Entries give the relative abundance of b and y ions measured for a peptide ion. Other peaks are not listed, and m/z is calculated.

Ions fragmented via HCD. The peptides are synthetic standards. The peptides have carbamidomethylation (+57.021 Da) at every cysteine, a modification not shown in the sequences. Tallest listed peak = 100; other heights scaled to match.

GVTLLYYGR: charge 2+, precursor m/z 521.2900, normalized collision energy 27
ion 157.097: 16 "b(2)+"
ion 175.119: 5 "y(1)+"
ion 232.140: 8 "y(2)+"
ion 258.145: 28 "b(3)+"
ion 336.179: 3 "y(5)++"
ion 371.229: 13 "b(4)+"
ion 392.721: 2 "y(6)++"
ion 395.204: 22 "y(3)+"
ion 443.245: 4 "y(7)++"
ion 484.313: 5 "b(5)+"
ion 558.267: 92 "y(4)+"
ion 671.351: 100 "y(5)+"
ion 784.435: 25 "y(6)+"
ion 885.483: 38 "y(7)+"

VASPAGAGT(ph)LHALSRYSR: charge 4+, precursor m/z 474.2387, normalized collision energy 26
ion 171.113: 38 "b(2)+"
ion 175.119: 5 "y(1)+"
ion 258.145: 14 "b(3)+"
ion 261.149: 2 "y(6)+++"
ion 262.151: 3 "y(2)+"
ion 330.514: 7 "y(8)+++"
ion 368.209: 4 "y(9)+++"
ion 426.738: 10 "y(7)++"
ion 447.554: 2 "y(11)+++"
ion 471.233: 5 "y(12)+++"
ion 483.256: 1 "b(6)+"
ion 490.240: 24 "y(13)+++"
ion 490.580: 20 "b(15)+++"
ion 495.267: 11 "y(8)++"
ion 546.270: 100 "y(15)+++"
ion 551.809: 11 "y(9)++"
ion 575.281: 36 "y(16)+++"
ion 611.315: 1 "b(8)+"
ion 670.827: 8 "y(11)++"
ion 706.346: 6 "y(12)++"
ion 734.856: 34 "y(13)++"
ion 735.367: 30 "b(15)++"
ion 770.375: 33 "y(14)++"
ion 818.901: 6 "y(15)++"

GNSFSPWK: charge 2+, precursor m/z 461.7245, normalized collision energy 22
ion 147.113: 15 "y(1)+"
ion 172.072: 56 "b(2)+"
ion 259.104: 18 "b(3)+"
ion 333.192: 7 "y(2)+"
ion 376.192: 7 "y(6)++"
ion 406.172: 2 "b(4)+"
ion 430.245: 36 "y(3)+"
ion 433.214: 8 "y(7)++"
ion 493.204: 3 "b(5)+"
ion 517.277: 84 "y(4)+"
ion 664.345: 44 "y(5)+"
ion 751.377: 100 "y(6)+"
ion 776.336: 2 "b(7)+"

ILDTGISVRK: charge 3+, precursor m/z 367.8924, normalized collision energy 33
ion 147.113: 12 "y(1)+"
ion 227.175: 4 "b(2)+"
ion 245.161: 4 "y(4)++"
ion 301.703: 6 "y(5)++"
ion 303.214: 8 "y(2)+"
ion 330.214: 10 "y(6)++"
ion 380.737: 13 "y(7)++"
ion 402.282: 10 "y(3)+"
ion 438.251: 5 "y(8)++"
ion 489.314: 100 "y(4)+"
ion 494.793: 4 "y(9)++"
ion 602.398: 25 "y(5)+"
ion 659.420: 74 "y(6)+"
ion 760.468: 43 "y(7)+"
ion 875.495: 30 "y(8)+"

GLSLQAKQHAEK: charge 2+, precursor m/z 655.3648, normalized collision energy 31
ion 147.113: 24 "y(1)+"
ion 171.113: 29 "b(2)+"
ion 258.145: 82 "b(3)+"
ion 276.155: 24 "y(2)+"
ion 347.193: 29 "y(3)+"
ion 371.229: 12 "b(4)+"
ion 470.254: 18 "y(8)++"
ion 482.272: 18 "b(9)++"
ion 484.251: 29 "y(4)+"
ion 499.287: 6 "b(5)+"
ion 517.791: 18 "b(10)++"
ion 526.796: 35 "y(9)++"
ion 570.312: 100 "y(10)++"
ion 582.312: 41 "b(11)++"
ion 612.310: 24 "y(5)+"
ion 626.854: 12 "y(11)++"
ion 740.405: 41 "y(6)+"
ion 811.442: 82 "y(7)+"
ion 826.478: 12 "b(8)+"
ion 939.501: 53 "y(8)+"
ion 963.537: 12 "b(9)+"
ion 1034.574: 18 "b(10)+"
ion 1052.585: 18 "y(9)+"
ion 1139.617: 24 "y(10)+"
ion 1163.617: 12 "b(11)+"